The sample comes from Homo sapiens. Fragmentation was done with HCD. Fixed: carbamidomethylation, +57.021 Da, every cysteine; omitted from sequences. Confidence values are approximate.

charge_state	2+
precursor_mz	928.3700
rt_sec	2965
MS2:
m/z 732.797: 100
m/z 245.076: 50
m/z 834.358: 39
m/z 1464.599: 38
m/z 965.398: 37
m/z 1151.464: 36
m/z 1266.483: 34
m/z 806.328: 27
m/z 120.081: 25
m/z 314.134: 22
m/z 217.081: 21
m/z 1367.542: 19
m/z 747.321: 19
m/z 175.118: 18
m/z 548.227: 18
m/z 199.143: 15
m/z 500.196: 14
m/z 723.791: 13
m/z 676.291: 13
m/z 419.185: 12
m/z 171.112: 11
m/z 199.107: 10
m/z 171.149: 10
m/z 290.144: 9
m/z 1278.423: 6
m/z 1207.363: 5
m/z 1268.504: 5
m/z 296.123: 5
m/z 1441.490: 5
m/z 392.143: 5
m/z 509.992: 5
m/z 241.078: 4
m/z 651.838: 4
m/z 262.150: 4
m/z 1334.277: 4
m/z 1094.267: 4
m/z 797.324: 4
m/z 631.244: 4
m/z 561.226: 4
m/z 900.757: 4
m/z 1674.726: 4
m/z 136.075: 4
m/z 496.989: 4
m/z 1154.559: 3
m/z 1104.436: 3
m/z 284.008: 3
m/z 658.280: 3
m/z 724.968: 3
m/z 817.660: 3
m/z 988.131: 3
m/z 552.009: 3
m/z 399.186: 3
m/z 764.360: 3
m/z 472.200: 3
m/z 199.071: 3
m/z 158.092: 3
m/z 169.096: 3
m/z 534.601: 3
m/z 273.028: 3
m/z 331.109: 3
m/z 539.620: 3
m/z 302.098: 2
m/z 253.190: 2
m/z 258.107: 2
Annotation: 732.797: y13(2+), 245.076: b2, 834.358: y7, 1464.599: y13, 965.398: y8, 1151.464: y10, 1266.483: y11, 806.328: y14(2+), 120.081: immonium F, 314.134: PTD internal, 217.081: a2, 1367.542: y12, 747.321: y6, 175.118: y1, 548.227: y4, 500.196: PTDGE internal, 723.791: y13-H2O(2+), 676.291: y5, 419.185: y3, 171.112: PT-CO internal, 199.107: PT internal, 290.144: y2, 296.123: PTD-H2O internal, 392.143: b3, 797.324: y14-H2O(2+), 658.280: y5-H2O, 158.092: y1-NH3, 302.098: DGE internal, 258.107: QE internal
Peptide: DEFPTDGEMSAQEEDR (99%)
Molecular formula: C74H110N20O34S
Calculated monoisotopic mass: 1854.7214 Da
Precursor error: +2.2 ppm
Share of listed intensity explained: 81%
Bond coverage: 13 of 15
Neutral mass: 1854.725 Da